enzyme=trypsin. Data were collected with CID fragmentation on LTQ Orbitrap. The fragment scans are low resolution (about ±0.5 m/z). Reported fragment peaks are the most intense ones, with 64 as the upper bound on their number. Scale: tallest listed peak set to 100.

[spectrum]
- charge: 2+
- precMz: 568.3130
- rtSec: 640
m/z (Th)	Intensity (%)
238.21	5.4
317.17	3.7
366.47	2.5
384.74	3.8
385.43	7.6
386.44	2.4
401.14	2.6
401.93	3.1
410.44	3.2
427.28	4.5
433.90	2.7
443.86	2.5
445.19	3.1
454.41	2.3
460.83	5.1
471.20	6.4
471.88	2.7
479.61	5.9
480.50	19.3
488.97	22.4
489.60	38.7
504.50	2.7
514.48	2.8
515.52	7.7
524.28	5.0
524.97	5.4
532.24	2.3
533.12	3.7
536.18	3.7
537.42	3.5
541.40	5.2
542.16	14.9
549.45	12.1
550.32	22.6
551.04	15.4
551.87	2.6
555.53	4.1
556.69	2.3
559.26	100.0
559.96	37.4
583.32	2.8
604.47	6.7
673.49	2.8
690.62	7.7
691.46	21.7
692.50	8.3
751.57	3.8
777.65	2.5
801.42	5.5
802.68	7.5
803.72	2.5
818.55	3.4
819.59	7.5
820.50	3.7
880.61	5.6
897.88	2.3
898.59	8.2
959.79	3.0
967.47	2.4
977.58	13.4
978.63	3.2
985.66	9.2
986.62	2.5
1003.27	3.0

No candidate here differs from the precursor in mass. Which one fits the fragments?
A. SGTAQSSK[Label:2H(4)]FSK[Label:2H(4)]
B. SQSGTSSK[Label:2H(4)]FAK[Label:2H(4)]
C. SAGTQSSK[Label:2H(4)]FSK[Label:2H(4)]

Selected: C, SAGTQSSK[Label:2H(4)]FSK[Label:2H(4)]. Matched fragment ions of the b and y series: 13 for A, 3 for B and 16 for C.

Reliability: almost certain
Peak annotations:
precursor-H2O++: 559.26
y9++: 489.60
y6: 691.46
y9-H2O++: 480.50
y9: 977.58
b10: 985.66
y6 M+1: 692.50
b9: 898.59
y3: 385.43
y7: 819.59
y5: 604.47
b9-H2O: 880.61
y2: 238.21
b5-H2O: 427.28
b8: 751.57
y7 M+1: 820.50
b4: 317.17
y9 M+1: 978.63
b5: 445.19
y6-H2O: 673.49
b10 M+1: 986.62
y3 M+1: 386.44
b6: 532.24